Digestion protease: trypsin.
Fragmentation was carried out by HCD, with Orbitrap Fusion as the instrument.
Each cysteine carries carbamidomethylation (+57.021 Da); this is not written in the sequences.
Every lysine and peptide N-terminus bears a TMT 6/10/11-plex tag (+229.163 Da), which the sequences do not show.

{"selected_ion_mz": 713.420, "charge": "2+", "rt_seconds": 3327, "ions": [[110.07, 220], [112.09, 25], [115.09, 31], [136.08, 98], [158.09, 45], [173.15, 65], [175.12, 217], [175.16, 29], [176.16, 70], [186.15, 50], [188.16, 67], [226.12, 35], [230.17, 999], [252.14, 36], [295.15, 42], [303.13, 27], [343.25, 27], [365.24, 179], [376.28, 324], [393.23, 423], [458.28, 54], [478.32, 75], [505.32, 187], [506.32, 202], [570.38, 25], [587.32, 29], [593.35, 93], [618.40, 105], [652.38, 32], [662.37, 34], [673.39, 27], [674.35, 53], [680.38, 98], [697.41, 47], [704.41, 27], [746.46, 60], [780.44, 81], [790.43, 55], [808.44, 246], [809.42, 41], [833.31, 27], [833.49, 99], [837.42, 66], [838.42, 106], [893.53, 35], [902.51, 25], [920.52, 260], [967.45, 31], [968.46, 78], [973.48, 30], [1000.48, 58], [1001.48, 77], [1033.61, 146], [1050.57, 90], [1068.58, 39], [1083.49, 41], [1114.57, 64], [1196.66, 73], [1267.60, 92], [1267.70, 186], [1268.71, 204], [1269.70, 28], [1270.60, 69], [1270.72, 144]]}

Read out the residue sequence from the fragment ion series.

From precursor m/z 713.420 and charge 2+, the neutral mass comes to 1424.825 Da.

The y ladder begins at 19.018 (water plus a proton) and is read from the C-terminus:
y1 376.28: +357.26 = K(+229.16)
y2 505.32: +129.04 = E
y3 618.40: +113.08 = L/I
y4 746.46: +128.06 = Q
y5 833.49: +87.03 = S
y6 920.52: +87.03 = S
y7 1033.61: +113.09 = L/I
Going from the last y ion to the whole peptide (MH+): 392.22 = Y with the terminal +229.16

The b series is read from the N-terminus and starts from a proton (1.007):
b1 393.23: +392.22 = Y with the terminal +229.16
b2 506.32: +113.09 = L/I
b3 593.35: +87.03 = S
b4 680.38: +87.03 = S
b5 808.44: +128.06 = Q
b7 1050.57: +242.13 = maybe E + L/I; order not shown
The last b ion falls 357.25 short of MH+ minus water, which corresponds to K(+229.16)

Peptide match YISSQIEK; calc. mass 1424.828 Da. The mass differences alone cannot distinguish L from I.

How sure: 99%
Peak labels: 230.17 cleaved tag, 393.23 b_1, 376.28 y_1, 920.52 y_6, 808.44 b_5, 506.32 b_2, 505.32 y_2, 365.24 a_1, 1033.61 y_7, 618.40 y_3, 833.49 y_5, 680.38 b_4, 136.08 imm Y, 593.35 b_3, 1050.57 b_7, 780.44 a_5, 478.32 a_2, 746.46 y_4, 790.43 b_5-H2O, 662.37 b_4-H2O, 652.38 a_4, 303.13 internal-SSQ, 704.41 precursor-H2O²⁺, 902.51 y_6-H2O